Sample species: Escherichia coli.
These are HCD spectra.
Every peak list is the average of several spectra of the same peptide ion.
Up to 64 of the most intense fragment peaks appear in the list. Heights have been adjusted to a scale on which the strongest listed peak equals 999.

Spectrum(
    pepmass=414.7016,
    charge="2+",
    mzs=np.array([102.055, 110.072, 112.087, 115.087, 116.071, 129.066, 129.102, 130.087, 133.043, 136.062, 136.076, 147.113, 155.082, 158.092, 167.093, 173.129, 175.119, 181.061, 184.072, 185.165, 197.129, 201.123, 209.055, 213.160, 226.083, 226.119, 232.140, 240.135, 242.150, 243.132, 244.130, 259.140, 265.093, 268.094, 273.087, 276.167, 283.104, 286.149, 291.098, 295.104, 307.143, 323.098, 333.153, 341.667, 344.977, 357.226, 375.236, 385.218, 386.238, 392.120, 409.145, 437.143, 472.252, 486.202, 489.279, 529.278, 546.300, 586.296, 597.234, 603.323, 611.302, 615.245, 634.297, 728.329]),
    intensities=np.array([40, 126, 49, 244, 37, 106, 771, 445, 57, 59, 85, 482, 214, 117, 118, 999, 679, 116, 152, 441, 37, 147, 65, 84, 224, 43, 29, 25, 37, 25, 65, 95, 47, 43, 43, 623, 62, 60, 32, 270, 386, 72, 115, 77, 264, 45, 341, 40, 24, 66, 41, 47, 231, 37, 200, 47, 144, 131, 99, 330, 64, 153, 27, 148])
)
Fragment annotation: 175.119 y(1) +R; 276.167 y(2) +T; 375.236 y(3) +V; 489.279 y(4) +N; 546.300 y(5) +G; 603.323 y(6) +G; 226.083 b(2) +Q[Gln->pyro-Glu]N; 283.104 b(3) +G; 158.092 y(1)-NH3; 259.140 y(2)-NH3; 357.226 y(3)-H2O; 472.252 y(4)-NH3; 529.278 y(5)-NH3; 586.296 y(6)-NH3; 209.055 b(2)-NH3; 265.093 b(3)-H2O; 323.098 b(4)-NH3; 437.143 b(5)-NH3; 112.087 imm. R-NH3
Best hit: Q[Gln->pyro-Glu]NGGNVTR, 99%
Monoisotopic mass: 827.3886 Da
Intensity explained: 34%
Stretches of unproven order: Q1-N2